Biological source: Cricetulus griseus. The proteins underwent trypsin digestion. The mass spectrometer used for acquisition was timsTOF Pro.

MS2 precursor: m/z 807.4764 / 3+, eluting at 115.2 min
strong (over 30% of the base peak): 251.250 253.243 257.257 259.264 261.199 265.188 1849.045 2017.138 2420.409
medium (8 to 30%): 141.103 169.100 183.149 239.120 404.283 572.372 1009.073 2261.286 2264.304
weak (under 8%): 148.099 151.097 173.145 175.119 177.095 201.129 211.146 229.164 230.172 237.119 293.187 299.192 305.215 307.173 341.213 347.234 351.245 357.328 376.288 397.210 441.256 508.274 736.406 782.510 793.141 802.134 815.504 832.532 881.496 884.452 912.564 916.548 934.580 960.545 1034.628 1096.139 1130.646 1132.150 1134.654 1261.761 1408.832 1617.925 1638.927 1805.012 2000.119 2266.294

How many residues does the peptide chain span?
A total of 16 residues.

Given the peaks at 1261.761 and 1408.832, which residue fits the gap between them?
The spacing comes out at 147.071. That corresponds to phenylalanine (F), residue mass 147.068.

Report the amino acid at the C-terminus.
K (lysine).

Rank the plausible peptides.
- (tmtpro)-VPAPLETFQVTTPQRK(tmtpro) (confidence 99%)

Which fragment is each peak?
| m/z | ion |
|---|---|
| 305.215 | tag ion |
| 376.288 | a1 |
| 404.283 | b1 |
| 572.372 | b3 |
| 782.510 | b5 |
| 815.504 | y4-17 |
| 832.532 | y4 |
| 916.548 | y5-17 |
| 960.545 | y14^2 |
| 1009.073 | y15^2 |
| 1034.628 | y6 |
| 1261.761 | y8 |
| 1408.832 | y9 |
| 1638.927 | y11 |
| 1849.045 | y13 |
| 2000.119 | y15-17 |
| 2017.138 | y15 |
| 2420.409 | parent |